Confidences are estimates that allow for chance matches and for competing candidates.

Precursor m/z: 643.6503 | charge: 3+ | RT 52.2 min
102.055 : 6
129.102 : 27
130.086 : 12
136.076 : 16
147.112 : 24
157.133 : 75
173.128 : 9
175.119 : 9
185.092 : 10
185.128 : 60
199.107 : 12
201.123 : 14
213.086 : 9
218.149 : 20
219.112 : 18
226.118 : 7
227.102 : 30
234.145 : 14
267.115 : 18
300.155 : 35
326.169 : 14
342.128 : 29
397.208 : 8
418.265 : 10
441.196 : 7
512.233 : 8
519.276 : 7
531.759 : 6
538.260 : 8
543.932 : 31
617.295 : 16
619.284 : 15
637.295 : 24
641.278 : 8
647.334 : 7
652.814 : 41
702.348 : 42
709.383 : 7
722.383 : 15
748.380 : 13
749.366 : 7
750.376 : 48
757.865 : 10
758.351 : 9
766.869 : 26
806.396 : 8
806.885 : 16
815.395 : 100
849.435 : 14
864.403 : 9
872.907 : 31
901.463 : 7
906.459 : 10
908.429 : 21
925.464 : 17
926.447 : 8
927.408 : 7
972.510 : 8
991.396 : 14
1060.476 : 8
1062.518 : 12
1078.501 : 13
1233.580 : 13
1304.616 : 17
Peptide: LADPEVAGNHSEYQSLAK (99%)
Chemical formula: C83H129N23O30
Calculated mass: 1927.9276 Da
Matched intensity: 72%
Bond coverage: 13 of 17
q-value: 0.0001
Source protein: Prokaryotic-type class I peptide chain release factors domain-containing protein (AXG93_2931s1460, A0A176VWX4)
Neutral mass: 1927.929 Da
Matched peaks:
102.055	immonium E
129.102	y(1)-H2O
130.086	y(1)-NH3
136.076	immonium Y
147.112	y(1)
157.133	a(2)
185.092	int(DP-CO)
185.128	b(2)
199.107	int(PE-CO)
201.123	y(2)-NH3
213.086	int(DP)
218.149	y(2)
227.102	int(PE)
300.155	b(3)
326.169	int(PEV)
342.128	int(DPE)
397.208	b(4)
418.265	y(4)
441.196	int(DPEV)
531.759	y(9)++
543.932	y(15)+++
617.295	y(11)++
652.814	y(12)++
702.348	y(13)++
709.383	y(6)
757.865	y(14)-H2O++
758.351	y(14)-NH3++
766.869	y(14)++
806.396	y(15)-H2O++
806.885	y(15)-NH3++
815.395	y(15)++
864.403	y(16)-NH3++
872.907	y(16)++
908.429	y(17)++
925.464	y(8)
1062.518	y(9)
1233.580	y(11)
1304.616	y(12)

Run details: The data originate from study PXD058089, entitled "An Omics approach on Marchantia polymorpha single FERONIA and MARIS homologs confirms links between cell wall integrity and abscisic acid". The sample was prepared from Marchantia polymorpha. Conditions of this sample: run type: fraction series; material: thallus with rhizoids; pooled conditions: Tak-1, Tak-2, Mpfer-1, Mpmri-1; extract: strong cation exchange fractionation; fraction: SCX fraction 7. The protein sample was treated with trypsin for digestion. Peptides were fragmented with HCD and the spectra were recorded on Q Exactive Plus.